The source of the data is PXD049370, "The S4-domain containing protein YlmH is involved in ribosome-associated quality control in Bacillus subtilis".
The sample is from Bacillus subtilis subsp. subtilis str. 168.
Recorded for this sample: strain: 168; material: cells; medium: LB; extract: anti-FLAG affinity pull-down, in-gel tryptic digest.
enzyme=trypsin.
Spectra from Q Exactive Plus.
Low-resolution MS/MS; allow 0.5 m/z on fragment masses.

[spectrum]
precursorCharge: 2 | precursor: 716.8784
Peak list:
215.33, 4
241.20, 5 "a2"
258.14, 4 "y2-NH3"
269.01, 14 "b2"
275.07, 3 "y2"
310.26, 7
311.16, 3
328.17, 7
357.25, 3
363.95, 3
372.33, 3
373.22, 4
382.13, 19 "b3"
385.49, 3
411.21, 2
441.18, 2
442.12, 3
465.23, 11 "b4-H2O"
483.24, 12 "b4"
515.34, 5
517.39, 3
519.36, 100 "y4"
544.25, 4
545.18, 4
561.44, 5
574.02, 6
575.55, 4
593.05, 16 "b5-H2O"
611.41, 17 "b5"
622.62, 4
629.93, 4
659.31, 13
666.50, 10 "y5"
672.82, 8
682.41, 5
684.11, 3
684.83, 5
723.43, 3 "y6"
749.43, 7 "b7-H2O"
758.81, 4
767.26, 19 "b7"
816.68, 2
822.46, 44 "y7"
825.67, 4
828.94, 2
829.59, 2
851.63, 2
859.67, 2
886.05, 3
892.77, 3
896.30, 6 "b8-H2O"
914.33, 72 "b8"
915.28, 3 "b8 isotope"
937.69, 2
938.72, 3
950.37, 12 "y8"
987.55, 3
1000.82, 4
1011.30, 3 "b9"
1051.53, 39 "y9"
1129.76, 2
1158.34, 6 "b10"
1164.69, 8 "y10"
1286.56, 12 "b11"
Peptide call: [+26.0157]-ELLTQVGM[+15.9949]PFQK - fairly high, 90%
PTMs: an acetaldehyde adduct on the N-terminus and oxidation on M8
Calculated monoisotopic mass: 1431.7432 Da
Precursor mass error: -0.7 ppm
Precursor neutral mass: 1431.742 Da